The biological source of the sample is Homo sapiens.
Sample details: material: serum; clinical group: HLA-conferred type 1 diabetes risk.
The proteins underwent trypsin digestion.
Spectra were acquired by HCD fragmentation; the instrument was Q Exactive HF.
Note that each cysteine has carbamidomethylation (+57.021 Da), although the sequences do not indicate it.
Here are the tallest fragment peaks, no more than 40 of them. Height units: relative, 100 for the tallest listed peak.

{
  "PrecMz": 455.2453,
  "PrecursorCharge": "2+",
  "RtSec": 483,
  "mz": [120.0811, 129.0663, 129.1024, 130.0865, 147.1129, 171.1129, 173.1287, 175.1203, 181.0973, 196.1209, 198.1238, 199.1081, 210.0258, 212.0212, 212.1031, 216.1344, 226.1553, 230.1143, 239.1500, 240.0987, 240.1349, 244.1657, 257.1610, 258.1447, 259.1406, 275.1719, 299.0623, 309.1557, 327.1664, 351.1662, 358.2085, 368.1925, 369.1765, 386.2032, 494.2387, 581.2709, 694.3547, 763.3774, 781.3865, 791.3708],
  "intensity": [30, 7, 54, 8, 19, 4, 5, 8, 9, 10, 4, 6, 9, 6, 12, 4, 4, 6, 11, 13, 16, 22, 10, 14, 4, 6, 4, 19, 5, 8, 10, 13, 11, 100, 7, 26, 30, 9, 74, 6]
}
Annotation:
175.1203  y1 +R
494.2387  y4 +SMT
581.2709  y5 +S
694.3547  y6 +L
781.3865  y7 +S
216.1344  b2 +KS
368.1925  b7^2
259.1406  y2-NH3
763.3774  y7-H2O
198.1238  b2-H2O
199.1081  b2-NH3
Proposed peptides:
  KSLSSMTR	0.99
Chemical formula: C36H68N12O13S | Share of listed intensity explained: 30% | Backbone bonds with an ion: 5 of 7 | Observed mass: 908.476 Da